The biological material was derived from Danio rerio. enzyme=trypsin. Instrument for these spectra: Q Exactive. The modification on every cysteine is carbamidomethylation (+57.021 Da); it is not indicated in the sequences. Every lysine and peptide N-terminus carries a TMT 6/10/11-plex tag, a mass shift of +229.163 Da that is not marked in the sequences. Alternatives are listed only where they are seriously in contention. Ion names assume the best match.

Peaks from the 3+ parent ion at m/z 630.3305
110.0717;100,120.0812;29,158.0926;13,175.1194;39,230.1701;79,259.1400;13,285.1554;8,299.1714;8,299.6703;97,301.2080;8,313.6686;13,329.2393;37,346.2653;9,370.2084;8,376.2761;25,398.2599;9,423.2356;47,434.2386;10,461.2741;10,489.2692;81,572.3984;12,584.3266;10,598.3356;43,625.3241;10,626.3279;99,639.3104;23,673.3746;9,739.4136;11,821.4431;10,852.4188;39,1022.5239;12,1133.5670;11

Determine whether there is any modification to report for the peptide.
No reportable modification.

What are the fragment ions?
175.1194	y1 +R
423.2356	y3 +FT
639.3104	y5 +TD
852.4188	y7 +NV
1022.5239	y9 +GI
329.2393	b1 +V
489.2692	b2 +C
626.3279	b3 +H
313.6686	b3^2+
739.4136	b4 +L
370.2084	b4^2+
434.2386	b5^2+ +Q
158.0926	y1-NH3
259.1400	y2-NH3
1133.5670	y10-NH3
461.2741	a2
598.3356	a3
285.1554	int(GIN)
299.1714	int(LQG)
110.0717	immonium H
120.0812	immonium F
230.1701	cleaved tag

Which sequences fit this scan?
VCHLQGINVTDFTR (prob. 99%)

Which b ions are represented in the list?
b1, b2, b3, b4 and b5.

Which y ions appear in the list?
y1, y3, y5, y7 and y9.

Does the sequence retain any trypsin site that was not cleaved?
Missed cleavages: none.

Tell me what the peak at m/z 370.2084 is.
The annotation at m/z 370.2084 is b4^2+, which stands for the first 4 residues (VCHL), charge 2+.